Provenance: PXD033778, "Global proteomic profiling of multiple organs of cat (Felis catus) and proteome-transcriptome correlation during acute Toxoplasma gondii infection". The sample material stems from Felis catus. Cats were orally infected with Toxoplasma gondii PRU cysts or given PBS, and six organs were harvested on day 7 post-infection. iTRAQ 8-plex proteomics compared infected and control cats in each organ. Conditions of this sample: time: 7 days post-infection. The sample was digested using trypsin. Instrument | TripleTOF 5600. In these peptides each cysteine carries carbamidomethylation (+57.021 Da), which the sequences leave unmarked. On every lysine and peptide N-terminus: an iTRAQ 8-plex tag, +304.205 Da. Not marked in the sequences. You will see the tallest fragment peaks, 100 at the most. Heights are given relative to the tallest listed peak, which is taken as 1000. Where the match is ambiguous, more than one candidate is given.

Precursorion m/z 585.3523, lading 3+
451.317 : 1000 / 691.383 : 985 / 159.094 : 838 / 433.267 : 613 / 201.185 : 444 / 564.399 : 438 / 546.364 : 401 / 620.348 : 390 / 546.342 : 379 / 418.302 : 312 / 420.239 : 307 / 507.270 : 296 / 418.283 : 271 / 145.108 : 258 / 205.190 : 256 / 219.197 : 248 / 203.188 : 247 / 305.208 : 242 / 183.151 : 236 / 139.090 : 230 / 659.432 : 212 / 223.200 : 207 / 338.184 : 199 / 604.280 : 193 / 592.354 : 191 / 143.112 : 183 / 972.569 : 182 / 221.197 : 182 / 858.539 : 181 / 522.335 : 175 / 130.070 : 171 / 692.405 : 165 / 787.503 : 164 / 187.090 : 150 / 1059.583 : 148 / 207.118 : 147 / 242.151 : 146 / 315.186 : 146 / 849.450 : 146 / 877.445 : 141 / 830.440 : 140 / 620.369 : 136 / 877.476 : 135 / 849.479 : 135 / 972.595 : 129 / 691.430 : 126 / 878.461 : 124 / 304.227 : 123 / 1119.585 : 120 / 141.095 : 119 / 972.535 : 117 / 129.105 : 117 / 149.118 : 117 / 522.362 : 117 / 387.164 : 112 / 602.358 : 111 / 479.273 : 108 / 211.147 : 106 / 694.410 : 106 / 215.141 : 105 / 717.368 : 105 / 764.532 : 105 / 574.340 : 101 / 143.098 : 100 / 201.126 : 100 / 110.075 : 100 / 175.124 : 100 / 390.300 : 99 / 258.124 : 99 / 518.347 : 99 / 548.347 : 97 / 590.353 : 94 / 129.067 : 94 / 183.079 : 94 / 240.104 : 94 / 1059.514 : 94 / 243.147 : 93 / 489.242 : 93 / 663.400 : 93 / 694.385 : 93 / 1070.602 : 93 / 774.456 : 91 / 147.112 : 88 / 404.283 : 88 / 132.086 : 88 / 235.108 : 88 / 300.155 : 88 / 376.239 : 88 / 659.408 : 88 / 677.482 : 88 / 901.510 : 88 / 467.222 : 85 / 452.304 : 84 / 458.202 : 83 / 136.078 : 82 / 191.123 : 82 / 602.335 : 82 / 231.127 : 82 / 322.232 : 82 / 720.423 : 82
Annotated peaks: 451.317 [y1 +K] | 564.399 [y2 +I] | 677.482 [y3 +L] | 420.239 [b1 +D] | 507.270 [b2 +S] | 620.348 [b3 +L] | 691.383 [b4 +A] | 877.476 [b5 +W] | 659.408 [y9-NH3++] | 602.335 [b3-H2O] | 972.535 [b6-H2O] | 1059.583 [b7-H2O] | 479.273 [a2] | 592.354 [a3] | 663.400 [a4] | 849.479 [a5] | 159.094 [W immonium]
Best candidate: DSLAWLSLIK - firm
Modifications: only the fixed ones
Formula: C68[13C]14H136N18[15N]2O21
Calculated mass: 1753.0599 Da
Bonds covered: 8 of 9
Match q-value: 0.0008
From protein: deoxyribose-phosphate aldolase (DERA, A0ABI7Z4I7)
Protein's organism: Felis catus